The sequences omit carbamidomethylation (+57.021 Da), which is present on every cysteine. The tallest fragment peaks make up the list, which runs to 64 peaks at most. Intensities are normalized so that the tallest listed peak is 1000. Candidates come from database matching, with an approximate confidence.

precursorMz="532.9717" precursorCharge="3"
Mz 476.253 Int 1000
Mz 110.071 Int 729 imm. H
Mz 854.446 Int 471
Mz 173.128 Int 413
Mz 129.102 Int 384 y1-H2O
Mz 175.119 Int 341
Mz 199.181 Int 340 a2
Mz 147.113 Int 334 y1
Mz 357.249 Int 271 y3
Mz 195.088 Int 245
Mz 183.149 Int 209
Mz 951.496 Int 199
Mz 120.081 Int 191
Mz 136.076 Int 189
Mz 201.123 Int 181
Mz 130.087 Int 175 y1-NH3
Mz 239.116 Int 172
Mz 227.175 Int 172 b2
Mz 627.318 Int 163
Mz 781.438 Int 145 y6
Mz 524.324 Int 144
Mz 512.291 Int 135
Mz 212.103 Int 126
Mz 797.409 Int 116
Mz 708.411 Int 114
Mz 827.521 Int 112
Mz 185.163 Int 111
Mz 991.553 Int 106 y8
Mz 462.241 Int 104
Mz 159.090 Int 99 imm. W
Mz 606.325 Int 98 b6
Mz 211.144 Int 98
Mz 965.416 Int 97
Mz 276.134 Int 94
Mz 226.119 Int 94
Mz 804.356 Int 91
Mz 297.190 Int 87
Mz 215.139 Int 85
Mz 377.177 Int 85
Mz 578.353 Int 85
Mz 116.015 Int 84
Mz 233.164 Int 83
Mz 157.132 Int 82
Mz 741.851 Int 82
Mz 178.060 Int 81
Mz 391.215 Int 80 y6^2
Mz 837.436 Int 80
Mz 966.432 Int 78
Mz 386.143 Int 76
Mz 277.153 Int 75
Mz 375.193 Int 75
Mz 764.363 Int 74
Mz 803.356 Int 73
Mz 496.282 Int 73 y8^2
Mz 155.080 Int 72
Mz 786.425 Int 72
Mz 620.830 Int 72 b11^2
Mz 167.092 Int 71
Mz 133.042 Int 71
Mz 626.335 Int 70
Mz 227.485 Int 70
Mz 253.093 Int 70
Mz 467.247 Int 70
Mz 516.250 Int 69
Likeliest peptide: LLGHGQPLHWTPLK
Certainty: 90%
Mods: none; Theoretical neutral mass: 1595.8936 Da; Error: -0.2 ppm; Matched intensity: 30%; Bonds covered: 5 of 13; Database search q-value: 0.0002; Precursor neutral mass: 1595.893 Da

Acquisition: The biological material was derived from Bos taurus. Sample conditions: strain: Holstein; material: rumen epithelium. Digested with trypsin. Instrument used: Q Exactive HF. Fragmentation used: HCD.